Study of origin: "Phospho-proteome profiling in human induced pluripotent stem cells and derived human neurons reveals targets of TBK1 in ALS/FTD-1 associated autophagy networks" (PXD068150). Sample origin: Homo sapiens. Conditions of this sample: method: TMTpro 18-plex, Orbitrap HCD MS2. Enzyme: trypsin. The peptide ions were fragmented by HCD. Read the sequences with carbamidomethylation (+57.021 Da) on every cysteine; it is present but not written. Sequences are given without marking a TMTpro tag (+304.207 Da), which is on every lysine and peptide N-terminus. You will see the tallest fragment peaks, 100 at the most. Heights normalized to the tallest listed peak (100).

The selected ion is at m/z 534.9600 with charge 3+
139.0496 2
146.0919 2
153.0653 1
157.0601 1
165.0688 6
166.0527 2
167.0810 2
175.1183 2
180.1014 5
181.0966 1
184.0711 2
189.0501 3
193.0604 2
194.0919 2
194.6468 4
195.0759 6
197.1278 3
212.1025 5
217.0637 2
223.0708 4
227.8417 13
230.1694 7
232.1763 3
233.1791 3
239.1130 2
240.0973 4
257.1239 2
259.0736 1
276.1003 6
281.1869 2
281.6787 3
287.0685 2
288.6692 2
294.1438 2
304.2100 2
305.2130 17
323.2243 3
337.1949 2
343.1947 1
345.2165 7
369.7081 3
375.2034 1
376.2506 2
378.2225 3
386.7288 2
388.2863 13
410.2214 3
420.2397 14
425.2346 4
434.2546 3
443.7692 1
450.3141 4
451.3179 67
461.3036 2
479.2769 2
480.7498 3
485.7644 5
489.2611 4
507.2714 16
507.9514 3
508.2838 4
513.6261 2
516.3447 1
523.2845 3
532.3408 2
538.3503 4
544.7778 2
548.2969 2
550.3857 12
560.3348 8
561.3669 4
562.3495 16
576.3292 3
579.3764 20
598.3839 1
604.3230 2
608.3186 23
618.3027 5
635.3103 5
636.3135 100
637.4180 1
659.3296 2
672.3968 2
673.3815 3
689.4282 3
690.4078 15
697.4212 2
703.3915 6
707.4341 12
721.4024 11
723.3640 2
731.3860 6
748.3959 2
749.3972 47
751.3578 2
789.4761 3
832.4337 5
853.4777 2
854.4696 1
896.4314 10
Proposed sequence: DSEIM(+15.99)QQK (99%)
Modified residues: oxidation on M5
Bonds covered: 7 of 7
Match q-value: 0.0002
From protein: Small EDRK-rich factor 2 (SERF2, P84101)
Position in protein: 40-47
Protein's organism: Homo sapiens
Measured neutral mass: 1601.858 Da
Order not fixed by the main ion series: none
Marked peaks: b3 636.3135 | y1 451.3179 | b4 749.3972 | a3 608.3186 | y2 579.3764 | tag ion 305.2130 | y2-NH3 562.3495 | b2 507.2714 | y3-NH3 690.4078 | b1 420.2397 | y3 707.4341 | a4 721.4024 | b5 896.4314 | b4-H2O 731.3860 | int M(+15.99)Q 276.1003 | b5-CH4SO 832.4337 | b3-H2O 618.3027 | y2-H2O 561.3669 | b2-H2O 489.2611 | y3-H2O 689.4282 | y2-NH3++ 281.6787 | a2 479.2769 | precursor-CH4SO+++ 513.6261 | int QQ 257.1239 | y4 854.4696